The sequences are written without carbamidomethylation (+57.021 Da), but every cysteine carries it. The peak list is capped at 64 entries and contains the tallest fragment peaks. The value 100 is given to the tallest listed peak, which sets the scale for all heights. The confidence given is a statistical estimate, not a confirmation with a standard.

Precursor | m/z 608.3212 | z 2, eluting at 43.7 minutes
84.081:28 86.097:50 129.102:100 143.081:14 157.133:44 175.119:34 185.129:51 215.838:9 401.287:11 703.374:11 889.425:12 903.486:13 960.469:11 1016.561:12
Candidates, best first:
1. ALAAADDAVTAAR	good, 90%
Chemical formula: C50H86N16O19 | Mass error: +1.9 ppm | Share of listed intensity explained: 57% | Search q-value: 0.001 | Neutral mass: 1214.628 Da
What each peak is: 86.097 -> imm(L/I) | 143.081 -> internal-AA | 157.133 -> a2+ | 175.119 -> y1+ | 185.129 -> b2+ | 703.374 -> y7+ | 889.425 -> y9+ | 960.469 -> y10+

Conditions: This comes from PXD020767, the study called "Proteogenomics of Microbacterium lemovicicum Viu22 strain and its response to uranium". Material from Microbacterium sp. LEw-1055 was analysed. Recorded for this sample: strain: Viu22. Proteins were subjected to digestion with trypsin. Measured on Q Exactive HF.